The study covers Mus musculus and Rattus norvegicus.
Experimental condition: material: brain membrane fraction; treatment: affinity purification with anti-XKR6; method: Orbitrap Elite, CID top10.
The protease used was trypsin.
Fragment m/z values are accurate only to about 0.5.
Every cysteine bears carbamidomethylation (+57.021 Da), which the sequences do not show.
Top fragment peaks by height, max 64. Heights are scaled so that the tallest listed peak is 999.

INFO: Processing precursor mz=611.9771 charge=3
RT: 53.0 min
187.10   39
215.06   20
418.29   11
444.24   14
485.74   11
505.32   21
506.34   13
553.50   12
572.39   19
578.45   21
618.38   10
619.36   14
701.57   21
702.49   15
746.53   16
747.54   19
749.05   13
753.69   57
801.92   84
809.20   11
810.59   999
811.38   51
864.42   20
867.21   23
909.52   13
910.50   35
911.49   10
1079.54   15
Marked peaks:
701.57 y6+
864.42 y7+
753.69 y12++
810.59 y13++
867.21 y14++
578.45 y14+++
187.10 a2+
Ranked matches:
* TLNDMRQE[-18.0106]YEQLIAK	tentative
* TLND[-18.0106]MRQEYEQLIAK	tentative
These differ only in where the modification sits.
Measured neutral mass: 1832.909 Da